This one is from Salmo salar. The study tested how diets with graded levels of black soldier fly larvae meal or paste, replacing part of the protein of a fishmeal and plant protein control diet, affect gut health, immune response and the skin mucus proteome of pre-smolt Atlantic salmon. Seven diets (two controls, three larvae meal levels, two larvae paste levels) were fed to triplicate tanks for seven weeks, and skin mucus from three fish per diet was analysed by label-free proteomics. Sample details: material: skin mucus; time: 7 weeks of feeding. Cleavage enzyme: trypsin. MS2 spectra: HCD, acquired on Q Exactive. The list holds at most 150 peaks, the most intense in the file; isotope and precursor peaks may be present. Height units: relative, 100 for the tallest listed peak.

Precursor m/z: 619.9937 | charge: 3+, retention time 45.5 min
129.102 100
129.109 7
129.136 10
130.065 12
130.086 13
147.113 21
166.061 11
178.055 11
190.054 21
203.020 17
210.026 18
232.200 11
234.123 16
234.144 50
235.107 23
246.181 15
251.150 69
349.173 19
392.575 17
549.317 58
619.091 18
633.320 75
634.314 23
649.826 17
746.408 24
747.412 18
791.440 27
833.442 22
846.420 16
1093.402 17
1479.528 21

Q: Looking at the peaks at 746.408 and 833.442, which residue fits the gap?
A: The match is serine (S): gap 87.034, residue mass 87.032.

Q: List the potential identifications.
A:
1. IHLGQLESFSLGNLDSK: 99%

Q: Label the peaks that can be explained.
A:
ion	m/z
y1-H2O	129.102
y1-NH3	130.086
y1	147.113
y2	234.144
int. SF	235.107
b2	251.150
y3	349.173
b5	549.317
y6	633.320
y7	746.408
y7 isotope	747.412
b7	791.440
y8	833.442

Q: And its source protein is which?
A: GDP-mannose 4,6 dehydratase (gmds, A0A1S3KJC7), residues 235 to 251.

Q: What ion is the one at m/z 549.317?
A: That peak, m/z 549.317, is b5: the first 5 residues (IHLGQ), charge 1+.

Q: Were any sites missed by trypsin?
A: Zero.